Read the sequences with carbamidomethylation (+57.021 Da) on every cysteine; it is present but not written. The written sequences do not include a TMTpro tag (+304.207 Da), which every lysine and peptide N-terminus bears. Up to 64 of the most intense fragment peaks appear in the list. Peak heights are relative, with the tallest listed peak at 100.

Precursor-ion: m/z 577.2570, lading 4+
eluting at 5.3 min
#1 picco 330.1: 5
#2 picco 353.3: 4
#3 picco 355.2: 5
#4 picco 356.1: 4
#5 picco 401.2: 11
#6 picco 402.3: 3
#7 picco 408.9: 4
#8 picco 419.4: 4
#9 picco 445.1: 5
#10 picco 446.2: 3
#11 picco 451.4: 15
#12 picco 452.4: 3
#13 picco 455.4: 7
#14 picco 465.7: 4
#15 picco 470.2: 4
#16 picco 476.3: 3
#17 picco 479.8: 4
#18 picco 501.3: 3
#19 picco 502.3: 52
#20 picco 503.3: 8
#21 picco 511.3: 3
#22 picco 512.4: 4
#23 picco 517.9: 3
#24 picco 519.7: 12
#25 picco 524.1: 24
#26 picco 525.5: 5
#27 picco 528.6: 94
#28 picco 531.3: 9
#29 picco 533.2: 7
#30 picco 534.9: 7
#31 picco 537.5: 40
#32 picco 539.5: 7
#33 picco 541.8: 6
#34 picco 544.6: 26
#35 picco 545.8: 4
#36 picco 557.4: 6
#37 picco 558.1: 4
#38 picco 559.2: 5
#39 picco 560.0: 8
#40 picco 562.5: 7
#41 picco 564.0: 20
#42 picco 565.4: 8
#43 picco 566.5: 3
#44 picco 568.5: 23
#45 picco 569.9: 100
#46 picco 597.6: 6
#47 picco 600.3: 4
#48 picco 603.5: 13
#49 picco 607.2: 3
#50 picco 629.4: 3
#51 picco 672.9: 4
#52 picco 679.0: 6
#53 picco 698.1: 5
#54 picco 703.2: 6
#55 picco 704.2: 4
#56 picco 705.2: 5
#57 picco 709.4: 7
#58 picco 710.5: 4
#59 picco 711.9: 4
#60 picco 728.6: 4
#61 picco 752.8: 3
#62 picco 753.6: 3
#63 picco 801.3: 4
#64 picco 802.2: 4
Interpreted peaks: y3 = 401.2; y5 = 705.2; y13 3+ = 537.5; y14 3+ = 569.9; b2 = 600.3; y4-H3PO4 = 470.2; y5-H3PO4 = 607.2; b7-H3PO4 2+ = 519.7; b13-H3PO4 3+ = 603.5; y3 M+1 = 402.3
Plausible peptides:
1) NT(ph)PSQHSHSIQHS(ph)PER: moderate
2) NTPS(ph)QHSHSIQHS(ph)PER: very low
3) NTPSQHSHS(ph)IQHS(ph)PER: very low
The doubt is over which residue is modified.
Taxon: Mus musculus | Neutral mass: 2304.999 Da

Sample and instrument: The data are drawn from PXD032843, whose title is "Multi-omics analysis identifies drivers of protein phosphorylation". The biological material was derived from Mus musculus. Proteolysis was carried out with trypsin. Fragmentation = CID. Expect fragment mass errors of up to 0.5 m/z.